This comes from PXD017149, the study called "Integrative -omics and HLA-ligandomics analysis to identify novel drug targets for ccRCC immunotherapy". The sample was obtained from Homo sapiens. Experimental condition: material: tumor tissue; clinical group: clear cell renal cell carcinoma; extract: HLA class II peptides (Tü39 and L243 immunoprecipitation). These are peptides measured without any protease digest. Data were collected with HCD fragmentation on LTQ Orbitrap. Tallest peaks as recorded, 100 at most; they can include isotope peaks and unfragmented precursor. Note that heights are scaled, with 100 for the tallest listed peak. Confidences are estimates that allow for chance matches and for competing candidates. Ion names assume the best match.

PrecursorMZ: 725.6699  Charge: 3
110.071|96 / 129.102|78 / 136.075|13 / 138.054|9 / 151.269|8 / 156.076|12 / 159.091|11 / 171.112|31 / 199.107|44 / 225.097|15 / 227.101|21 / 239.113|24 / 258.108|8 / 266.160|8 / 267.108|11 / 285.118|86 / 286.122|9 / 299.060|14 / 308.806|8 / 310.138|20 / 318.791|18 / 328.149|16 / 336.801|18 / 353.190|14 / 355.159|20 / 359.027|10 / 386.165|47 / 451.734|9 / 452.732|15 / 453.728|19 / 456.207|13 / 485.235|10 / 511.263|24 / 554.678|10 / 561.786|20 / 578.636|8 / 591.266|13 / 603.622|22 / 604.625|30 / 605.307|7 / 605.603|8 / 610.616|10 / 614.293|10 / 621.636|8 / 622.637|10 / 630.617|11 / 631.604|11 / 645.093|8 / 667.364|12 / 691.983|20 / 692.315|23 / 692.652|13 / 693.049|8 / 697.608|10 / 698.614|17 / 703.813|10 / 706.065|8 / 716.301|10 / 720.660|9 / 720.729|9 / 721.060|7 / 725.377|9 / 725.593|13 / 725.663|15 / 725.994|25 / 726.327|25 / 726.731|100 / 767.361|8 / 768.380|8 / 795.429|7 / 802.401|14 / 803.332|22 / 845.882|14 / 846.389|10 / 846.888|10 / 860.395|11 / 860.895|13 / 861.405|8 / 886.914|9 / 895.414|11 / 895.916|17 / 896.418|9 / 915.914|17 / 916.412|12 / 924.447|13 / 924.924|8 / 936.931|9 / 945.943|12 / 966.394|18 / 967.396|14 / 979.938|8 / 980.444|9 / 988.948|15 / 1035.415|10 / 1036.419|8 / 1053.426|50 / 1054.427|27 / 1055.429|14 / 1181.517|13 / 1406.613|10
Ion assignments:
| m/z | ion |
|---|---|
| 285.12 | y2 +HE |
| 386.17 | y3 +T |
| 485.24 | y4 +V |
| 716.30 | y6 +CQ |
| 803.33 | y7 +S |
| 966.39 | y8 +Y |
| 1053.43 | y9 +S |
| 1181.52 | y10 +K |
| 591.27 | y10^2+ |
| 767.36 | y13^2+ +KSH |
| 860.40 | y14^2+ +W |
| 988.95 | y16^2+ +EQ |
| 691.98 | y17^3+ +P |
| 199.11 | b2 +TP |
| 328.15 | b3 +E |
| 456.21 | b4 +Q |
| 561.79 | b9^2+ |
| 605.31 | b10^2+ +S |
| 845.88 | b14^2+ |
| 895.41 | b15^2+ +V |
| 945.94 | b16^2+ +T |
| 267.11 | y2-H2O |
| 1035.42 | y9-H2O |
| 915.91 | y15-NH3^2+ |
| 979.94 | y16-H2O^2+ |
| 310.14 | b3-H2O |
| 936.93 | b16-H2O^2+ |
| 171.11 | a2 |
| 725.66 | p^3+ |
| 225.10 | internal-SH |
| 227.10 | internal-PE |
| 239.11 | internal-TH |
| 258.11 | internal-EQ |
| 266.16 | internal-HK |
| 353.19 | internal-KSH |
| 355.16 | internal-PEQ |
| 110.07 | immonium H |
| 136.08 | immonium Y |
| 159.09 | immonium W |
| 286.12 | y2 13C |
| 692.32 | y17^3+ 13C |
| 692.65 | y17^3+ 13C2 |
| 725.99 | p^3+ 13C |
| 726.33 | p^3+ 13C2 |
| 846.39 | b14^2+ 13C |
| 846.89 | b14^2+ 13C2 |
| 860.90 | y14^2+ 13C |
| 895.92 | b15^2+ 13C |
| 896.42 | b15^2+ 13C2 |
| 916.41 | y15-NH3^2+ 13C |
| 967.40 | y8 13C |
| 980.44 | y16-H2O^2+ 13C |
| 1036.42 | y9-H2O 13C |
| 1054.43 | y9 13C |
| 1055.43 | y9 13C2 |
Top hit: TPEQWKSHKSYSCQVTHE
Conf.: near certain, 99%
Mods: none; Formula: C94H139N27O31S; Calculated monoisotopic mass: 2173.9851 Da; Error: +1.3 ppm; Explained intensity: 61%; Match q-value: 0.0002; Source protein: Immunoglobulin lambda constant 3 (IGLC3, P0DOY3); Residues: 75-92; Protein's organism: Homo sapiens; Order not shown by the fragments: K6-H8, C13-Q14, H17-E18